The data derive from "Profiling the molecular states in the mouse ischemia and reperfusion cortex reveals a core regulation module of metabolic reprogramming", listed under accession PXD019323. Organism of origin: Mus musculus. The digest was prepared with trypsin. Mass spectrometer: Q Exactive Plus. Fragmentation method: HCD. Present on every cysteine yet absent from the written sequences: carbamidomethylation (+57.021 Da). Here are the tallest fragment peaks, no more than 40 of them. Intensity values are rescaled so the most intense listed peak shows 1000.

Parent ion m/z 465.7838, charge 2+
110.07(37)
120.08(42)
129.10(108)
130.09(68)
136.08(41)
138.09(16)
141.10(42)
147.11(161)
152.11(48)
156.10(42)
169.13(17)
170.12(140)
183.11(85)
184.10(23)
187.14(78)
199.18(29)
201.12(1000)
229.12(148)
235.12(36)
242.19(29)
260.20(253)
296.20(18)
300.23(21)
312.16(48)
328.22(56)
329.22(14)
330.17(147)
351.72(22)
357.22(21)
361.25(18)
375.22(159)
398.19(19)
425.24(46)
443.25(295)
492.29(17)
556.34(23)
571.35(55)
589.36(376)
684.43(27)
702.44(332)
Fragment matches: 129.10 (y1-H2O), 130.09 (y1-NH3), 147.11 (y1), 201.12 (a2), 229.12 (b2), 242.19 (y2-H2O), 260.20 (y2), 300.23 (int. IK(+86.04)-CO), 328.22 (int. IK(+86.04)), 330.17 (int. K(+86.04)D), 351.72 (y5²⁺), 357.22 (y3-H2O), 375.22 (y3), 443.25 (int. IK(+86.04)D), 556.34 (b4), 571.35 (y4-H2O), 589.36 (y4), 684.43 (y5-H2O), 702.44 (y5)
Proposed sequence: DLIK(+86.04)DLK
Certainty: 0.90
Competing matches: none
Elemental formula: C42H75N9O14
Theoretical neutral mass: 929.5433 Da
Intensity explained: 79%
Bonds covered: 5 of 6
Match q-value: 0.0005
Residues the ladder does not order: D1-L2